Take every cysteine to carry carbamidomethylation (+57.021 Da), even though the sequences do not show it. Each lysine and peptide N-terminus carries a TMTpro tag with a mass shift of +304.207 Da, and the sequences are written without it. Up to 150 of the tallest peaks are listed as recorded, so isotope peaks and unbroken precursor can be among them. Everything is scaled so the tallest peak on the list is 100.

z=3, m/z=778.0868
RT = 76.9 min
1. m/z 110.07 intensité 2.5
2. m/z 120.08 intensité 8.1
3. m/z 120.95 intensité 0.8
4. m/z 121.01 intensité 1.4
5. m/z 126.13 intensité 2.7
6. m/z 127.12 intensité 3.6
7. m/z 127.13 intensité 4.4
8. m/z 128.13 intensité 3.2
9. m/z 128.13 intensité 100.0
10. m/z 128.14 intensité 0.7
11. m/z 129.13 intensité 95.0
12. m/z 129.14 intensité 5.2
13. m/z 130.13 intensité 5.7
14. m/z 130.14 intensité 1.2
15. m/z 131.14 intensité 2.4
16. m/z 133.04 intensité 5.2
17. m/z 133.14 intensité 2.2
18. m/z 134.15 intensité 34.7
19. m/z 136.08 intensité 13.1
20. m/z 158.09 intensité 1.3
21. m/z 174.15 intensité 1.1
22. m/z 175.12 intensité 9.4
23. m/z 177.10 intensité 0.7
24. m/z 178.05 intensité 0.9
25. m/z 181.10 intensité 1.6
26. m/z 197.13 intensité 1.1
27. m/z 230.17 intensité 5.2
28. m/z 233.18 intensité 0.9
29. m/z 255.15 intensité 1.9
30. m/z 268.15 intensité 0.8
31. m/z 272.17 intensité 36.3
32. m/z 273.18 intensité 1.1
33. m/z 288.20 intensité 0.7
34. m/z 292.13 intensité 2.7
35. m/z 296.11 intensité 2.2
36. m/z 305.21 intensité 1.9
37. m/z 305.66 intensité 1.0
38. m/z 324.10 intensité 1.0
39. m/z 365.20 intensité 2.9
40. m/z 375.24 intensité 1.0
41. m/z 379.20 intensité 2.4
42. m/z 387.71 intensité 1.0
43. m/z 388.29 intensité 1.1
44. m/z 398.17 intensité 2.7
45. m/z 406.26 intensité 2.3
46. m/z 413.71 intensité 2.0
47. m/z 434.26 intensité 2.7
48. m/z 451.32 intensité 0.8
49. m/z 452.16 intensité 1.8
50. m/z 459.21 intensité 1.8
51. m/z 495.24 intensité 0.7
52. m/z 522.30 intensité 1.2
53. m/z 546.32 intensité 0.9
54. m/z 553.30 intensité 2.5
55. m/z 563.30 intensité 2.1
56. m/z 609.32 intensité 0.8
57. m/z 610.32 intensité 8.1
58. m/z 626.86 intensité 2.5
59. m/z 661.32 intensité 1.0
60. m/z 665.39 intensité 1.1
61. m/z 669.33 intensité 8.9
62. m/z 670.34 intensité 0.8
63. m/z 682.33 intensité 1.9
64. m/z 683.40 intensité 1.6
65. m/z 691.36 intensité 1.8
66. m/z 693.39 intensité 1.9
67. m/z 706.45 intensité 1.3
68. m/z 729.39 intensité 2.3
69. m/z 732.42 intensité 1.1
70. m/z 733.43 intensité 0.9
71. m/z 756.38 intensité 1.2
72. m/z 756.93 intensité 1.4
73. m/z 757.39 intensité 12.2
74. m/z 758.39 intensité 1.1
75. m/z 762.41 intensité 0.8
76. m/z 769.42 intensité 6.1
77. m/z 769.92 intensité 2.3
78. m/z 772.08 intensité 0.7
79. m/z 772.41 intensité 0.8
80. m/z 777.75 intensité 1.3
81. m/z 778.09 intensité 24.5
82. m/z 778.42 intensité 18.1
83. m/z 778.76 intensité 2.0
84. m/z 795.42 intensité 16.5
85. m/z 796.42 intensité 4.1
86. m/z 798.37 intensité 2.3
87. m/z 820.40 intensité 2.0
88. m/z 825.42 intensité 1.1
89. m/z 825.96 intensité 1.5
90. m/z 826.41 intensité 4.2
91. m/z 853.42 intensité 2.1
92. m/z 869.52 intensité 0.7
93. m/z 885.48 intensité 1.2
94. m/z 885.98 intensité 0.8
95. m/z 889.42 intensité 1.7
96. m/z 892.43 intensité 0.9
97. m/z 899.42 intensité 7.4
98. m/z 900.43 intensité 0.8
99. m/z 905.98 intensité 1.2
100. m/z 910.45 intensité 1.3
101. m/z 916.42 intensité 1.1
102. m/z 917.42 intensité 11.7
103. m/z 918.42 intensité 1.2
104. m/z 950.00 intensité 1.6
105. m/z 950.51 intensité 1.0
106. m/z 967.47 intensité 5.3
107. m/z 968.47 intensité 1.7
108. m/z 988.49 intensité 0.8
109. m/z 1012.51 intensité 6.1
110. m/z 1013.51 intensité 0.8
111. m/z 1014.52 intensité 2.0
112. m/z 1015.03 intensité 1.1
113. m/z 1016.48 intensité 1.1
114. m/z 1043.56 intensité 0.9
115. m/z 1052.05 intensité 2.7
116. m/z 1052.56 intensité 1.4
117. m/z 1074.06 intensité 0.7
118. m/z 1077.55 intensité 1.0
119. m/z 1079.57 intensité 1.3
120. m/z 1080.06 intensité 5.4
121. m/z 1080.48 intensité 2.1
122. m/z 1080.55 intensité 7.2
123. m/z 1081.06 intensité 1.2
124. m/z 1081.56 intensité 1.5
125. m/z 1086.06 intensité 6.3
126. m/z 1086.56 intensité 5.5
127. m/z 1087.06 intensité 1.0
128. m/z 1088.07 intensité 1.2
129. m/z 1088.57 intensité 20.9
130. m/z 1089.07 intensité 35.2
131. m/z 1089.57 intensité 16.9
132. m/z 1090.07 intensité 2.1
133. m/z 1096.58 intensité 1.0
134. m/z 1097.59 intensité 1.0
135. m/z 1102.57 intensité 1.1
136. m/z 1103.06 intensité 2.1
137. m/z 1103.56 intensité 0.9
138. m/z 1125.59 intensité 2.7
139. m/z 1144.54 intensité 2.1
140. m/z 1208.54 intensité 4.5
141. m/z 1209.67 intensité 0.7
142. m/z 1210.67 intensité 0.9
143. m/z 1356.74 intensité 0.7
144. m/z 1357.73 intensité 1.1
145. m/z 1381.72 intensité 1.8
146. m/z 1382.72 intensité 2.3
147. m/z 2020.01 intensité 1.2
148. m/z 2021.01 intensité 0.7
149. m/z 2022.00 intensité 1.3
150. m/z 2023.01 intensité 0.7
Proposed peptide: EEQEKLGDICFSLR [99%]
Molecular formula: C89[13C]14H168N22[15N]4O32S
Calculated mass: 2331.2390 Da
Intensity explained: 55%
Bond coverage: 13 of 13
Observed mass: 2331.239 Da
Residues the ladder does not order: none
Annotation:
m/z 175.12: y(1) +R
m/z 288.20: y(2) +L
m/z 375.24: y(3) +S
m/z 522.30: y(4) +F
m/z 682.33: y(5) +C
m/z 795.42: y(6) +I
m/z 910.45: y(7) +D
m/z 967.47: y(8) +G
m/z 756.93: y(10)²⁺ +KL
m/z 885.48: y(12)²⁺ +QE
m/z 950.00: y(13)²⁺ +E
m/z 434.26: b(1) +E
m/z 563.30: b(2) +E
m/z 691.36: b(3) +Q
m/z 820.40: b(4) +E
m/z 626.86: b(5)²⁺ +K
m/z 683.40: b(6)²⁺ +L
m/z 769.42: b(8)²⁺ +GD
m/z 825.96: b(9)²⁺ +I
m/z 905.98: b(10)²⁺ +C
m/z 1079.57: b(13)²⁺ +FSL
m/z 158.09: y(1)-NH3
m/z 892.43: y(7)-H2O
m/z 1014.52: b(12)-NH3²⁺
m/z 406.26: a(1)
m/z 772.08: p-H2O³⁺
m/z 778.09: p³⁺
m/z 120.08: imm F
m/z 133.04: imm C(cam)
m/z 305.21: tag ion
m/z 126.13: tag reporter
m/z 127.12: tag reporter
m/z 127.13: tag reporter
m/z 128.13: tag reporter
m/z 128.13: tag reporter
m/z 128.14: tag reporter
m/z 129.13: tag reporter
m/z 129.14: tag reporter
m/z 130.13: tag reporter
m/z 130.14: tag reporter
m/z 131.14: tag reporter
m/z 133.14: tag reporter
m/z 134.15: tag reporter
m/z 769.92: b(8)²⁺+i
m/z 772.41: p-H2O³⁺+i
m/z 778.42: p³⁺+i
m/z 778.76: p³⁺+2i
m/z 796.42: y(6)+i
m/z 885.98: y(12)²⁺+i
m/z 950.51: y(13)²⁺+i
m/z 968.47: y(8)+i
m/z 1015.03: b(12)-NH3²⁺+i
Probable second peptide in the scan: TM(ox)GFCYQILTEPNADPR (3+, m/z 778.38): y(2) 272.17, b(2) 553.30, b(3) 610.32, y(6) 669.33, b(4) 757.39, y(7) 798.37, y(8) 899.42, b(5) 917.42, y(9) 1012.51, b(6) 1080.48, y(10) 1125.59, b(7) 1208.54

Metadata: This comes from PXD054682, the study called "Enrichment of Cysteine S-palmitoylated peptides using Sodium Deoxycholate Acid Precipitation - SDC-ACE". The study covers Acyrthosiphon pisum and Mus musculus. Conditions of this sample: material: tissue membrane protein fraction (pooled TMT mix of six tissues); tmt channels: kidney, heart, brain, liver, brown adipose tissue, white adipose tissue (2 replicates each), tissue mixture; extract: SDC-ACE enriched de-palmitoylated peptides; method: TMTpro labelling, high pH RP fractionation, Orbitrap Exploris 480, HCD; fraction: high pH fraction 04. Digestion was done with trypsin. Tandem mass spectra were obtained by HCD.